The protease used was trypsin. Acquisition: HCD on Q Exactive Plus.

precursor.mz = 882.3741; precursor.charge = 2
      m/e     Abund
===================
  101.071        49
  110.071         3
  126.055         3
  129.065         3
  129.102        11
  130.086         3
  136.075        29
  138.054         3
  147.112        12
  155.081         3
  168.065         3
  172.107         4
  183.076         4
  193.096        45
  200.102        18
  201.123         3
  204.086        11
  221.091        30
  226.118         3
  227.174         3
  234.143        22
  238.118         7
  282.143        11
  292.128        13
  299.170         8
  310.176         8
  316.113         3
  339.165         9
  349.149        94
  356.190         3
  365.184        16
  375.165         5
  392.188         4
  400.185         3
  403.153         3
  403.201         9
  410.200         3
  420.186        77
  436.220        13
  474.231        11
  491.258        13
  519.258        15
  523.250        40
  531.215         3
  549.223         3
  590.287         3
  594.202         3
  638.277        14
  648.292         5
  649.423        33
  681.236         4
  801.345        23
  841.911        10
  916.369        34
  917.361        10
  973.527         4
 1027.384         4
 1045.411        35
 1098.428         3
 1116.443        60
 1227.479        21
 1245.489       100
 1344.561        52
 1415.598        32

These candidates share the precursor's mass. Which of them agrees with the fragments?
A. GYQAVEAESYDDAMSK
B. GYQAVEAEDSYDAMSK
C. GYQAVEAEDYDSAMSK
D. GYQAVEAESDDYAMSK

The answer is C, GYQAVEAEDYDSAMSK. Per candidate, the matched b and y ions number 15 for A, 16 for B, 18 for C and 15 for D.

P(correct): 0.99
Peak annotations: 147.112 [y1] | 234.143 [y2] | 365.184 [y3] | 436.220 [y4] | 523.250 [y5] | 638.277 [y6] | 801.345 [y7] | 916.369 [y8] | 1045.411 [y9] | 1116.443 [y10] | 1245.489 [y11] | 1344.561 [y12] | 1415.598 [y13] | 221.091 [b2] | 349.149 [b3] | 420.186 [b4] | 519.258 [b5] | 648.292 [b6] | 129.102 [y1-H2O] | 130.086 [y1-NH3] | 1098.428 [y10-H2O] | 1227.479 [y11-H2O] | 403.153 [b4-NH3] | 193.096 [a2] | 392.188 [a4] | 491.258 [a5] | 172.107 [internal QA-CO] | 200.102 [internal QA] | 292.128 [internal YQ] | 299.170 [internal QAV] | 316.113 [internal AED] | 101.071 [Q immonium] | 136.075 [Y immonium]